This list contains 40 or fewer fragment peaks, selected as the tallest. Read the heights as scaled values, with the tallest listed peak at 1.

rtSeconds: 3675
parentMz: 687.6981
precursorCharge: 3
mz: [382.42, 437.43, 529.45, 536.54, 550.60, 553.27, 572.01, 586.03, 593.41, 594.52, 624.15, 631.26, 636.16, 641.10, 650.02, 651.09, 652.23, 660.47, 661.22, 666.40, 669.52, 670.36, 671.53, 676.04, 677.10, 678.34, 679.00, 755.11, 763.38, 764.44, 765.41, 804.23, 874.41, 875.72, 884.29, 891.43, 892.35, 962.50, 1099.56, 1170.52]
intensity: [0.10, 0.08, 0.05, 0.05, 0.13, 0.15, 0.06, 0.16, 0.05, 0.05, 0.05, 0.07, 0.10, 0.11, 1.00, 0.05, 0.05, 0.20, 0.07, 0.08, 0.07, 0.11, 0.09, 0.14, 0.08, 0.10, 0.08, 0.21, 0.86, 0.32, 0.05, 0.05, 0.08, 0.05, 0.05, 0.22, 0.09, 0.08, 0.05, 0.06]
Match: LGPDKISFAGLAQPISDGM[+15.9949]K
Chance of being right: 90%
Next best: none close
Precursor mass error: +5.4 ppm
Explained intensity: 70%
Bonds covered: 6 of 19
Stretches of unproven order: L1-S7, F8-L11, S16-K20
Annotation: 553.27 y5, 666.40 y6, 763.38 y7, 382.42 y7++, 891.43 y8, 962.50 y9, 676.04 y13++, 1099.56 b11, 550.60 b11++, 586.03 b12++, 650.02 b13++, 755.11 b15++, 874.41 y8-NH3, 529.45 y10-H2O++, 641.10 b13-H2O++, 764.44 y7 M+1, 892.35 y8 M+1

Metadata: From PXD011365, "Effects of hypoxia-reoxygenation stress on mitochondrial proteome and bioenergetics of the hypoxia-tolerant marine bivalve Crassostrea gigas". Sample origin: Magallana gigas. Sample details: material: gill mitochondria. The protein sample was treated with trypsin for digestion. Fragmentation: CID. Fragments were measured at unit resolution, so match them within 0.5 m/z.